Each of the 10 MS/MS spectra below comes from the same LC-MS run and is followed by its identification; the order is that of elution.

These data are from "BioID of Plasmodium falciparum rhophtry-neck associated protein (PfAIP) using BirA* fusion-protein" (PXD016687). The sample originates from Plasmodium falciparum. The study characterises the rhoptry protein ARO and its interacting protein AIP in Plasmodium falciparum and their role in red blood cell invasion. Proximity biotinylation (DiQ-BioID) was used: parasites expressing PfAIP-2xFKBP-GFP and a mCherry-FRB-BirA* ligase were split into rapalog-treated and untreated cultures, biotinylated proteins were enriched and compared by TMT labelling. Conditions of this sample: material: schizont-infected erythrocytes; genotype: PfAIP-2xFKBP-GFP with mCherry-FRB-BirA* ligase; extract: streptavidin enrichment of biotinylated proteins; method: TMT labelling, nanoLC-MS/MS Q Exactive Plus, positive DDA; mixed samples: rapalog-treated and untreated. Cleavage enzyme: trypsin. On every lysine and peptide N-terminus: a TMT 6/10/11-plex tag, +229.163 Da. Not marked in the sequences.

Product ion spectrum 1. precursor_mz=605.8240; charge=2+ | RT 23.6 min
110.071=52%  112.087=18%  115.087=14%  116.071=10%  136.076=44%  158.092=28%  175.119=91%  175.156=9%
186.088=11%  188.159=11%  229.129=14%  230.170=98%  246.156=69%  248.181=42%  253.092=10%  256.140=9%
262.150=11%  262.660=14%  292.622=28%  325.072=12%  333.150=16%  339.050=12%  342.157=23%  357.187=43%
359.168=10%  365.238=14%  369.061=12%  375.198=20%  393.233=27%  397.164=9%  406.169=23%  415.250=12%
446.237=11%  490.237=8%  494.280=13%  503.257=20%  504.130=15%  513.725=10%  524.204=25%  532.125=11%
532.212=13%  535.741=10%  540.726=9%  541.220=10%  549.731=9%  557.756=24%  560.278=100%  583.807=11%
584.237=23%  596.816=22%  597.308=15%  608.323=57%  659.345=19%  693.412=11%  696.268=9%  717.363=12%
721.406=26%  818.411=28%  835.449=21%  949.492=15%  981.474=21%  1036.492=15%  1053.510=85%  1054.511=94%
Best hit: YTNINNSR (prob. 0.99)
Peak identities: 230.17 cleaved tag, 175.12 y1, 608.32 b3, 136.08 imm Y, 158.09 y1-NH3, 818.41 y7, 393.23 b1, 721.41 b4, 596.82 prec-H2O^2, 835.45 b5, 112.09 imm R-NH3, 597.31 prec-NH3^2, 949.49 b6, 365.24 a1, 494.28 b2, 717.36 y6, 262.15 y2, 693.41 a4, 359.17 y3-NH3, 490.24 y4

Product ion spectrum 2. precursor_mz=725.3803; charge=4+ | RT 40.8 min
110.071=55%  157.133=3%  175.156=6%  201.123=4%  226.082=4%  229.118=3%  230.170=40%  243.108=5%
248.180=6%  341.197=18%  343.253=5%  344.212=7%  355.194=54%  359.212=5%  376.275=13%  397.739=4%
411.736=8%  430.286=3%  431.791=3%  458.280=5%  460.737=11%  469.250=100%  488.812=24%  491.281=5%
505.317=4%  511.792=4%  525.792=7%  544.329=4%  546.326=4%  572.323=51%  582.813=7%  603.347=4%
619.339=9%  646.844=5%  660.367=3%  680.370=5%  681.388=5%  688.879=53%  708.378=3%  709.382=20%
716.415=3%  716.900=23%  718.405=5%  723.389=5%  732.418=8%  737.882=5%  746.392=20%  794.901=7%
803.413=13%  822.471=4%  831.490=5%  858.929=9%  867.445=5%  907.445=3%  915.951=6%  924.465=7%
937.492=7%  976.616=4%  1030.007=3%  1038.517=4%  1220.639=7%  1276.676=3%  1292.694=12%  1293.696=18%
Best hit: EVNHLDINQNN(deam)GNNDNKEK at M+1 (prob. 0.90)
Peak identities: 469.25 b6^2, 110.07 imm H, 355.19 b4^2, 688.88 y8^2, 572.32 b3, 230.17 cleaved tag, 488.81 y4^2, 709.38 b4, 746.39 y9^2, 803.41 y10^2, 376.28 y1, 460.74 b6-NH3^2, 858.93 y11-NH3^2, 411.74 b5^2, 937.49 b6, 582.81 b8^2, 794.90 y10-NH3^2, 525.79 b7^2, 924.47 y12^2, 915.95 y12-NH3^2, 681.39 a4, 359.21 b1, 680.37 y8-NH3^2, 646.84 b9^2, 458.28 b2, 243.11 int NQ, 867.45 y11^2, 737.88 y9-NH3^2, 603.35 y6^2, 546.33 y5^2, 505.32 y2, 1038.52 y14^2, 976.62 y4, 822.47 b5, 544.33 a3, 201.12 int LD-CO, 431.79 y3^2, 1030.01 y14-NH3^2, 660.37 y7^2, 430.29 a2, 229.12 int LD

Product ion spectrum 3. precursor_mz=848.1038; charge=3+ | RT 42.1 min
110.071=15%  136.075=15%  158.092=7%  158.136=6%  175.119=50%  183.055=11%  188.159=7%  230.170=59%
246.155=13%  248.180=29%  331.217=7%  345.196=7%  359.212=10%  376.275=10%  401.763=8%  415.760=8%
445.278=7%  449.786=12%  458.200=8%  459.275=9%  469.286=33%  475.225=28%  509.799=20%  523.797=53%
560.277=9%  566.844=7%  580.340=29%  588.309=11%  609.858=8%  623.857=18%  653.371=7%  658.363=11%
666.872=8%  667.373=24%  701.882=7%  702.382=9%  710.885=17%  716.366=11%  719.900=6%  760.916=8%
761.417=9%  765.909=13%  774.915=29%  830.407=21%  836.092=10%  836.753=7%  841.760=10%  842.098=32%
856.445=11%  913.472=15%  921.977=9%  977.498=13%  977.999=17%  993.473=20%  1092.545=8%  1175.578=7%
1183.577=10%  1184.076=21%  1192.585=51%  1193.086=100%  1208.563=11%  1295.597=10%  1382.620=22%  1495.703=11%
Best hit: ENKSELSSSQYNQIGNER at M+1 (prob. 0.99)
Peak identities: 230.17 cleaved tag, 523.80 b5^2, 175.12 y1, 842.10 prec-NH3^3, 580.34 b6^2, 774.92 b10^2, 475.23 y4, 667.37 b8^2, 1382.62 y12, 830.41 y7, 993.47 y8, 623.86 b7^2, 978.00 b13^2+i, 710.89 b9^2, 913.47 b12^2, 136.08 imm Y, 765.91 b10-H2O^2, 977.50 b13^2, 1208.56 y10, 1495.70 y13, 716.37 y6, 588.31 y5, 856.45 b11^2, 658.36 b8-H2O^2, 841.76 prec-H2O^3, 1295.60 y11, 359.21 b1, 459.28 b4^2, 702.38 b9-H2O^2+i, 458.20 y4-NH3, 415.76 b3^2, 158.09 y1-NH3, 701.88 b9-H2O^2, 331.22 a1, 1175.58 b17-NH3^2

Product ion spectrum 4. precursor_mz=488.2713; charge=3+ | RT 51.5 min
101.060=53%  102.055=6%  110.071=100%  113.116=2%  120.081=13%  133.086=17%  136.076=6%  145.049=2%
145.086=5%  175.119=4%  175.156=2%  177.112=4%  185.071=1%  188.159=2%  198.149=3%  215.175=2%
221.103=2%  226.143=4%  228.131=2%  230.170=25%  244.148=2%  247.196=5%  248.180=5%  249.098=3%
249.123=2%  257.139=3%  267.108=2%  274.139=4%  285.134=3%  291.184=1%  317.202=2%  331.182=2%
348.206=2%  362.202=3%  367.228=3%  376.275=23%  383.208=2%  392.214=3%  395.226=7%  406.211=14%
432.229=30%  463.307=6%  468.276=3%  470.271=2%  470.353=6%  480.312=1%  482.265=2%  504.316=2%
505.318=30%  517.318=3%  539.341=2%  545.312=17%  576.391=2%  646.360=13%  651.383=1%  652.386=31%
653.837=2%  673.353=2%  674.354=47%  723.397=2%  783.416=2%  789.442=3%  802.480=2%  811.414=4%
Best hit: SDLEHFEK (prob. 0.99)
Peak identities: 110.07 imm H, 674.35 b4, 652.39 y3, 432.23 b2, 505.32 y2, 230.17 cleaved tag, 376.28 y1, 545.31 b3, 406.21 b5^2, 120.08 imm F, 646.36 a4, 395.23 y4^2, 102.06 imm E, 811.41 b5, 789.44 y4, 257.14 int HF-CO, 285.13 int HF, 249.10 int EH-H2O, 517.32 a3, 783.42 a5, 267.11 int EH, 317.20 b1, 482.27 prec-H2O^3

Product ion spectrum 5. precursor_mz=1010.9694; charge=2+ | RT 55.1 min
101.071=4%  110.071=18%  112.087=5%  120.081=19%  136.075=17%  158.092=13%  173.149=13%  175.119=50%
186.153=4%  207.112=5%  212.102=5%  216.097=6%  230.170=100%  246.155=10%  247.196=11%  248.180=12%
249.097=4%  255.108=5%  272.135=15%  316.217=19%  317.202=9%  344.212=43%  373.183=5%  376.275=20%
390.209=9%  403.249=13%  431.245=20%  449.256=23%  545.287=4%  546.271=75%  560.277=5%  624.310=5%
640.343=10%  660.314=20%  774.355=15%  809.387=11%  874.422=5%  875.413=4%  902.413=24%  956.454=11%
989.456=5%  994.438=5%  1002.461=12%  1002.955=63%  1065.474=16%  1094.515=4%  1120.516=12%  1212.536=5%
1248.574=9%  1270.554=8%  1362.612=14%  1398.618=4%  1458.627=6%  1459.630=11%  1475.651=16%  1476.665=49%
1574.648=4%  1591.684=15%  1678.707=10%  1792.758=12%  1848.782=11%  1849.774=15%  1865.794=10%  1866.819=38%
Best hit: NSN(deam)NNQYFGQSFTNR (prob. 0.99)
Peak identities: 230.17 cleaved tag, 546.27 b3, 175.12 y1, 344.21 b1, 902.41 b6, 431.25 b2, 660.31 b4, 316.22 a1, 120.08 imm F, 136.08 imm Y, 1065.47 b7, 1475.65 y12, 272.14 y2-NH3, 774.36 b5, 403.25 a2, 158.09 y1-NH3, 1002.46 prec-NH3^2, 809.39 y7, 956.45 y8, 390.21 y3, 216.10 int QS, 1458.63 y12-NH3, 1212.54 b8, 373.18 y3-NH3, 874.42 a6, 112.09 imm R-NH3, 624.31 y5, 101.07 imm Q

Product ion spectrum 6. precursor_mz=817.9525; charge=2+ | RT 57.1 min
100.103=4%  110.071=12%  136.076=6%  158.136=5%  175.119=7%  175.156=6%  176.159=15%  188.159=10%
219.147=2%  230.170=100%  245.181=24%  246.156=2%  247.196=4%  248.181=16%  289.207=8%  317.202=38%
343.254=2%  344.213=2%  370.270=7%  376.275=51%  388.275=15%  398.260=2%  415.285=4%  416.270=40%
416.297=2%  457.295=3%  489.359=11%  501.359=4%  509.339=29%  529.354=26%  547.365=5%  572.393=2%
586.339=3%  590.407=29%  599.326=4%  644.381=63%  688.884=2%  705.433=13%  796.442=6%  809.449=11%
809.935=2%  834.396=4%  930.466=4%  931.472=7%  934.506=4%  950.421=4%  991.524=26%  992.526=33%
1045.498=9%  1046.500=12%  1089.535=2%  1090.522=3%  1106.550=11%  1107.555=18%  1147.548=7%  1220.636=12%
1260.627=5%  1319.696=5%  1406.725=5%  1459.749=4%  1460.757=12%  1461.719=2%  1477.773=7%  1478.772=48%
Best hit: SVLN(deam)GNDN(deam)TIK (prob. 0.99)
Peak identities: 230.17 cleaved tag, 644.38 b4, 376.28 y1, 416.27 b2, 317.20 b1, 590.41 y3, 529.35 b3, 991.52 y7, 388.28 a2, 705.43 y4, 489.36 y2, 1106.55 y8, 1045.50 b8, 289.21 a1, 501.36 a3, 930.47 b7, 934.51 y6, 1089.54 y8-NH3, 572.39 y3-H2O, 398.26 b2-H2O

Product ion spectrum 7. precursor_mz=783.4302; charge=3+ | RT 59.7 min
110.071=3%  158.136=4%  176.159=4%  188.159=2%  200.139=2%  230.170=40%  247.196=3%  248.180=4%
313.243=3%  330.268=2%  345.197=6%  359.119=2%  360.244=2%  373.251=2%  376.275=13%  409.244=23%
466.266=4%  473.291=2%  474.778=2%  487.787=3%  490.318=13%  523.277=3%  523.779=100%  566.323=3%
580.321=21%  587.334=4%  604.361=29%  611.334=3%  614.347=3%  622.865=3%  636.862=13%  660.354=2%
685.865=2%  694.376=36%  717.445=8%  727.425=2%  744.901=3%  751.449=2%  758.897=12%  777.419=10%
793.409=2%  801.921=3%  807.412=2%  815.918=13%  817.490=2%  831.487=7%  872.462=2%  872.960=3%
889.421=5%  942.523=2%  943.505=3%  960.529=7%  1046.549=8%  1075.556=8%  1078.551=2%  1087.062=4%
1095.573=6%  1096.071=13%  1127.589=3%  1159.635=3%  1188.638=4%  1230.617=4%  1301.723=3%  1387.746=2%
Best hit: DKDNDIIDENINNK at M+1 (prob. 0.99)
Peak identities: 523.78 b5^2, 230.17 cleaved tag, 694.38 b8^2, 604.36 y3, 409.24 b3^2, 580.32 b6^2, 490.32 y2, 815.92 b10^2, 376.28 y1, 636.86 b7^2, 758.90 b9^2, 777.42 prec-NH3^3, 717.45 y4, 1075.56 y7, 1046.55 b5, 960.53 y6, 831.49 y5, 345.20 b1, 1188.64 y8, 587.33 y3-NH3, 466.27 b4^2, 1301.72 y9, 943.51 y6-NH3, 1159.64 b6, 872.96 b11^2+i, 1387.75 b8, 872.46 b11^2, 807.41 b10-NH3^2, 473.29 y2-NH3, 685.87 b8-NH3^2, 942.52 y6-H2O, 359.12 int DEN

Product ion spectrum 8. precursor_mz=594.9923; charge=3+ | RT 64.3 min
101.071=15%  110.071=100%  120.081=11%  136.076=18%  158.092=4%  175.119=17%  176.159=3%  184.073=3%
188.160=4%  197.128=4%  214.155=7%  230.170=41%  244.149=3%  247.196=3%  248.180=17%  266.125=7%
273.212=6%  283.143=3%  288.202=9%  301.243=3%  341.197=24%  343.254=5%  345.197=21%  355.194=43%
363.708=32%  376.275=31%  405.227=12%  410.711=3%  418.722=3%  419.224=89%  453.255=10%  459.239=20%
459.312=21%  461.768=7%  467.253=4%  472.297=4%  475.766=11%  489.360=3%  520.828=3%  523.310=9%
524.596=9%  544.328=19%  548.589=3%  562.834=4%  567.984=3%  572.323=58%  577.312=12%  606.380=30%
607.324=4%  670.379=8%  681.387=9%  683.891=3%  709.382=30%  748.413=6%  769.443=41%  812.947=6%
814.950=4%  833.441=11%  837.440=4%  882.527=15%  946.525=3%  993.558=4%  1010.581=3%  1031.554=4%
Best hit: N(deam)NIHQIYFM(ox)K (prob. 0.95)
Peak identities: 110.07 imm H, 419.22 b5^2, 572.32 b3, 355.19 b4^2, 230.17 cleaved tag, 769.44 y4-CH4SO, 376.28 y1, 709.38 b4, 606.38 y3-CH4SO, 459.31 y2-CH4SO, 345.20 b1, 459.24 b2, 544.33 a3, 136.08 imm Y, 101.07 imm Q, 882.53 y5-CH4SO, 120.08 imm F, 833.44 y4, 475.77 b6^2, 681.39 a4, 523.31 y2, 670.38 y3, 266.13 int HQ, 467.25 b6-NH3^2, 837.44 b5, 1010.58 y6-CH4SO, 410.71 b5-NH3^2, 946.53 y5

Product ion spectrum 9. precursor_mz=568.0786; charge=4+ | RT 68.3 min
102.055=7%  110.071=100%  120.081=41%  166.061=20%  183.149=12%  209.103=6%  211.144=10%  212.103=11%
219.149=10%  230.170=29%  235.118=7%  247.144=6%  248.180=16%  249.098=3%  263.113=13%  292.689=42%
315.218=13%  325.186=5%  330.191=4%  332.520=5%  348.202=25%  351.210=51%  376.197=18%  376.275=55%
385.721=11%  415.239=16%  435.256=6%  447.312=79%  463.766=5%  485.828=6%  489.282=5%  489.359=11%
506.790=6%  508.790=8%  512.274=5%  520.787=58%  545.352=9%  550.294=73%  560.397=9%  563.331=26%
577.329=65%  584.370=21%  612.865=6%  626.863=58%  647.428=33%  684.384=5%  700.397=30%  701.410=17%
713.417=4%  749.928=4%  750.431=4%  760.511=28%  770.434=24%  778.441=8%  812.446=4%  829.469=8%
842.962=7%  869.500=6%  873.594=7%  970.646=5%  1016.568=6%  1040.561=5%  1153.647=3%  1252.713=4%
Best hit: RLSN(deam)QPNLVFVGEHAK at M+1 (prob. 0.90)
Peak identities: 110.07 imm H, 447.31 y2, 577.33 b8^2, 520.79 b7^2, 626.86 b9^2, 376.28 y1, 351.21 b4^2, 292.69 y3^2, 120.08 imm F, 700.40 b10^2, 230.17 cleaved tag, 348.20 y4-H2O^2, 770.43 y5, 584.37 y3, 701.41 b4, 415.24 b5^2, 212.10 int PN, 385.72 y5^2, 219.15 int VF-CO, 778.44 b12^2, 829.47 b5, 508.79 y7^2, 102.06 imm E, 842.96 b13^2, 435.26 y6^2, 247.14 int VF, 209.10 int HA, 869.50 y6, 1016.57 y7, 684.38 b4-NH3, 512.27 b7-NH3^2, 463.77 b6^2, 325.19 int PNL, 1040.56 b7, 1252.71 b9, 750.43 b11^2+i, 812.45 b5-NH3, 749.93 b11^2, 713.42 y4, 1153.65 b8

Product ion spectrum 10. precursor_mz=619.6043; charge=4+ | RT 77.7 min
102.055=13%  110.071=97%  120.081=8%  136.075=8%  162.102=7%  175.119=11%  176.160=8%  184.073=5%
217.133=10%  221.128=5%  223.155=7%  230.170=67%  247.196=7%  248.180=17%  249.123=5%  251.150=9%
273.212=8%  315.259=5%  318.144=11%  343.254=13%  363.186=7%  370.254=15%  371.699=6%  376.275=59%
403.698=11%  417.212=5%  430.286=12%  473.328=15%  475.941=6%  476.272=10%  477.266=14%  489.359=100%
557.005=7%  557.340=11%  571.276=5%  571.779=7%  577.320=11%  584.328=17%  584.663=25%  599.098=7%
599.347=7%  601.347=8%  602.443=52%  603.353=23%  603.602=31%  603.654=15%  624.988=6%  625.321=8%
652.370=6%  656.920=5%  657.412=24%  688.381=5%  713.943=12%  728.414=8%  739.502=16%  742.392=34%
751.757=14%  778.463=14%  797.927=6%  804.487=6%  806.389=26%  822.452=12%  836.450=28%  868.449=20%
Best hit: LSM(ox)NDLENKSEHLLK at M+1 (prob. 0.99)
Peak identities: 489.36 y2, 110.07 imm H, 230.17 cleaved tag, 376.28 y1, 602.44 y3, 742.39 b5-CH4SO, 603.60 prec-CH4SO^4+i, 806.39 b5, 603.35 prec-CH4SO^4, 868.45 b11^2, 739.50 y4, 370.25 y4^2, 778.46 y9^2, 343.25 b1, 102.06 imm E, 713.94 y8^2, 430.29 b2, 577.32 b3, 557.34 y10^3+i, 251.15 int HL, 601.35 int ENK, 625.32 b12^3+i, 557.01 y10^3, 223.16 int HL-CO, 624.99 b12^3, 315.26 a1, 688.38 int ENKS, 656.92 y7^2